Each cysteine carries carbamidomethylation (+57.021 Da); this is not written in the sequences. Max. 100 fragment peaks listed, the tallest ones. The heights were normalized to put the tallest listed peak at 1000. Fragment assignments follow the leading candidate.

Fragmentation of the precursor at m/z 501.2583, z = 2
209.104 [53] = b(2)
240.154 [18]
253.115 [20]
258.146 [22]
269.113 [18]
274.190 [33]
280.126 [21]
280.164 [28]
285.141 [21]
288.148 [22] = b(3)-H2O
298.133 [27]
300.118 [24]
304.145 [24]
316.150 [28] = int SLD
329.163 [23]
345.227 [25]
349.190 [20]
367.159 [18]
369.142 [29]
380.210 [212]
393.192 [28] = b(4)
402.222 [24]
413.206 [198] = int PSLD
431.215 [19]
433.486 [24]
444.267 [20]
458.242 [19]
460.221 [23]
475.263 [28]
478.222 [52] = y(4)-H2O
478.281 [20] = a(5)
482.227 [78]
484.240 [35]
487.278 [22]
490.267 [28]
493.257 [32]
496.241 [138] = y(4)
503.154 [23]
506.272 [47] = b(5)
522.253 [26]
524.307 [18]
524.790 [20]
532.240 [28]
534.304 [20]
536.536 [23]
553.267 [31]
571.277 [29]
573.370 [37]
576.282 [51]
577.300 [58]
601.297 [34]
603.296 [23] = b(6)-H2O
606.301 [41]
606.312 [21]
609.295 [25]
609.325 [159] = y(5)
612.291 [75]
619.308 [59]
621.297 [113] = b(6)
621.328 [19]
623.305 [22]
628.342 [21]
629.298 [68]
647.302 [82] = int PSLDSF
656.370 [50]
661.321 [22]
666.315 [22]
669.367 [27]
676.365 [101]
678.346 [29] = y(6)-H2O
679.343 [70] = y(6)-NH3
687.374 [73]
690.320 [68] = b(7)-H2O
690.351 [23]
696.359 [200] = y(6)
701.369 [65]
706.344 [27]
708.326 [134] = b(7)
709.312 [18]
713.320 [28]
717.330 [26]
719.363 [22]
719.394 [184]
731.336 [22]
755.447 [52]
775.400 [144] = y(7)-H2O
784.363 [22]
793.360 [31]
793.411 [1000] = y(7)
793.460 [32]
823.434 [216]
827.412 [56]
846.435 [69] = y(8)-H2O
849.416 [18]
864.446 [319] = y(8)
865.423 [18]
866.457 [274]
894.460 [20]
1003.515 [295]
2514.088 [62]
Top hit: HAPSLDSFK (prob. 99%)
Mods: none
Chemical formula: C45H68N12O14
Precursor error: +4.2 ppm
Cleavages seen: 7 of 8
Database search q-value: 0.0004
Neutral mass: 1000.502 Da
Residues whose order the peaks leave open: F8-K9

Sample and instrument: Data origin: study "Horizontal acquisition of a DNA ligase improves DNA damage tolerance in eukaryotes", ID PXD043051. The sample comes from Adineta vaga. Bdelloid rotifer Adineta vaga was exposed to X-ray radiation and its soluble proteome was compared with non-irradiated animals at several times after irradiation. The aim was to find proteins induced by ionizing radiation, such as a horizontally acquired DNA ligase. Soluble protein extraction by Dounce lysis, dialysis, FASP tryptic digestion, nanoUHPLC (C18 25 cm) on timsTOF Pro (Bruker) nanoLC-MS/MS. Conditions of this sample: material: whole animal soluble protein extract. Proteins were digested with trypsin. Data were collected on timsTOF Pro.